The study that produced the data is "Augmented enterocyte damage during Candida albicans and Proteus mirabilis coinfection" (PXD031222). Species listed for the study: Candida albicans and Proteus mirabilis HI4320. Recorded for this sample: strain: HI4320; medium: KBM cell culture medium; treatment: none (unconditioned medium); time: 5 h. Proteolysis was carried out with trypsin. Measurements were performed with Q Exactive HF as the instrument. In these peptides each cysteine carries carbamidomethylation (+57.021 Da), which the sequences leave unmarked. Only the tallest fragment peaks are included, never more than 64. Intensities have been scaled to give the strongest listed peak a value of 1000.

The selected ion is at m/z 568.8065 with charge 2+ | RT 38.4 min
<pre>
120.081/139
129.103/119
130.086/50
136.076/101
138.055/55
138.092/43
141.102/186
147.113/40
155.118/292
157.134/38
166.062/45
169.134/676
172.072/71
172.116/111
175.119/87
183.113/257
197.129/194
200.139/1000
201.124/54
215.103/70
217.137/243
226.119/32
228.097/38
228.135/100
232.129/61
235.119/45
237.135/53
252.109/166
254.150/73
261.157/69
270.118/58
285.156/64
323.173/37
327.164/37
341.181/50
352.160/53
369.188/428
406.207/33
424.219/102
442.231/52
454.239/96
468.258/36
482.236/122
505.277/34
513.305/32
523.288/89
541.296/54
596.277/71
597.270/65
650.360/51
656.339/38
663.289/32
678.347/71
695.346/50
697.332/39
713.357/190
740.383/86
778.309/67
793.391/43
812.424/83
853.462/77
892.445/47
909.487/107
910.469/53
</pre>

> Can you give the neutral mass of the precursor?
Mass (neutral) 1135.598 Da, computed as (m/z − 1.00728) × 2.

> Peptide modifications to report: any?
Modifications to report: none.

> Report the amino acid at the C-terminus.
V (valine).

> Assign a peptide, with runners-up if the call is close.
NIPVGSTVHNV
Match probability: 0.99

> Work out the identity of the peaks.
a2 (200.14) | y3 (369.19) | y7 (713.36) | y9 (909.49) | b2 (228.14) | y8 (812.42) | internal-PVG (254.15) | y2-NH3 (215.10) | y5^2+ (285.16) | y2 (232.13) | internal-PVGSTV (541.30) | y3-NH3 (352.16) | internal-PVGST (442.23) | internal-PVGS (341.18) | y7-H2O (695.35) | y9-NH3 (892.45) | y6 (656.34) | y4 (468.26)